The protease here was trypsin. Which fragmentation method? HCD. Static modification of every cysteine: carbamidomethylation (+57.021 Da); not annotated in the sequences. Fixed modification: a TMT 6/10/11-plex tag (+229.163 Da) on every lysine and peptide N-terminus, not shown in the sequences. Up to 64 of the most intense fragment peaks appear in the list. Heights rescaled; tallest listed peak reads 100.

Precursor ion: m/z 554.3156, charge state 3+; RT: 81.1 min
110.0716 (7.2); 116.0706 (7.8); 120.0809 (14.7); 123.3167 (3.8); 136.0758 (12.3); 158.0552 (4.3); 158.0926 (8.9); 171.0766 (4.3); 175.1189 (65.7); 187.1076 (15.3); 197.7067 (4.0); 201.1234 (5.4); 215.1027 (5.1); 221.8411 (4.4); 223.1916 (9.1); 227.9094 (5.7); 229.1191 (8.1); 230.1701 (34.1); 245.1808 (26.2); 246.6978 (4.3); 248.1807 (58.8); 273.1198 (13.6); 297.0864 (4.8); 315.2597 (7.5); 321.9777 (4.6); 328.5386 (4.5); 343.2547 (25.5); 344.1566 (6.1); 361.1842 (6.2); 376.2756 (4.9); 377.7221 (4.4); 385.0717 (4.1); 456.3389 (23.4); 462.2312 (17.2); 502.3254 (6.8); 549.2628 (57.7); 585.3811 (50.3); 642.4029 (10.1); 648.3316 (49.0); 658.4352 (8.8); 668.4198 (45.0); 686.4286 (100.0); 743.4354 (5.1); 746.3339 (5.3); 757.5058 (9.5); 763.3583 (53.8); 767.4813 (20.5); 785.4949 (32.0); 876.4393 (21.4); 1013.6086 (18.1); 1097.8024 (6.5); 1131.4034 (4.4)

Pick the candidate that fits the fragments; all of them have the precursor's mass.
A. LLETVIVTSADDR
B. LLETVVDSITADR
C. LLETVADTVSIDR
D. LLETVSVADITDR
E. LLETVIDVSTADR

Choose E, LLETVIDVSTADR. In terms of matched b and y ions, the counts are 8 for A, 9 for B, 7 for C, 7 for D and 13 for E.

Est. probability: 0.99
Peaks accounted for: y1 (175.1189); y3 (361.1842); y4 (462.2312); y5 (549.2628); y6 (648.3316); y7 (763.3583); y8 (876.4393); b1 (343.2547); b2 (456.3389); b3 (585.3811); b4 (686.4286); b5 (785.4949); b7 (1013.6086); y1-NH3 (158.0926); y2-NH3 (273.1198); y3-NH3 (344.1566); y7-NH3 (746.3339); b4-H2O (668.4198); b5-H2O (767.4813); a1 (315.2597); a4 (658.4352); a5 (757.5058); internal VS (187.1076); internal TV (201.1234); internal DV (215.1027); internal ID (229.1191); intact tag (230.1701)